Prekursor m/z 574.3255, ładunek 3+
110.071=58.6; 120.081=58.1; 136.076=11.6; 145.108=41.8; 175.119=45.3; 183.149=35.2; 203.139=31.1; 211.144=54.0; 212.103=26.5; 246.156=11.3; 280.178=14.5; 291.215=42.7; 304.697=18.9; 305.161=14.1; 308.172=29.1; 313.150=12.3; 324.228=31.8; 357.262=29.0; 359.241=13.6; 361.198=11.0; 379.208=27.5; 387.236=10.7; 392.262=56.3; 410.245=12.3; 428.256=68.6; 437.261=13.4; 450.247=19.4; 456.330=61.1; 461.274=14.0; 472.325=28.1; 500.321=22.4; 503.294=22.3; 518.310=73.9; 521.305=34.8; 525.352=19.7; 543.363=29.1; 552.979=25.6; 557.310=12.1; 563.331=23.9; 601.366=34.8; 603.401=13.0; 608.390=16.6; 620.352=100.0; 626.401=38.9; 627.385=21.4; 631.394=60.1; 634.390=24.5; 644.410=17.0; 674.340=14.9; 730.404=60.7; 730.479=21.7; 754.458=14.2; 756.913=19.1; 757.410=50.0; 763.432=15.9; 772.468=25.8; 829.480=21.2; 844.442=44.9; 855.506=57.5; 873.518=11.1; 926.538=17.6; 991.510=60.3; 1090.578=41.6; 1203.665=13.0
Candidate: (itraq4)-YPLIVFSHGLGAFR
How sure: firm
Mods: an iTRAQ 4-plex tag on the N-terminus | Chemical formula: C81[13C]3H125N20[15N]O18 | Calculated monoisotopic mass: 1719.9582 Da | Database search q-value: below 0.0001 | Species: Mus musculus | Observed mass: 1719.955 Da | Order not fixed by the main ion series: P2-L3, G11-F13
Peak assignments: 175.119 -> y1 | 450.247 -> y4 | 563.331 -> y5 | 620.352 -> y6 | 757.410 -> y7 | 379.208 -> y7 2+ | 844.442 -> y8 | 991.510 -> y9 | 1090.578 -> y10 | 1203.665 -> y11 | 308.172 -> b1 | 518.310 -> b3 | 631.394 -> b4 | 305.161 -> y2-NH3 | 280.178 -> a1 | 603.401 -> a4 | 324.228 -> internal-PLI | 110.071 -> H immonium | 120.081 -> F immonium | 136.076 -> Y immonium | 145.108 -> cleaved tag

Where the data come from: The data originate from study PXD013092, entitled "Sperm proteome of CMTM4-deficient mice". The specimen is from Mus musculus. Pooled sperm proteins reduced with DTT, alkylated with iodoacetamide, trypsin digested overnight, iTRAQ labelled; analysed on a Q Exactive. Experimental condition: material: sperm; itraq mix: Cmtm4 knockout and wild type. Proteins were proteolysed with trypsin. Instrument | Q Exactive.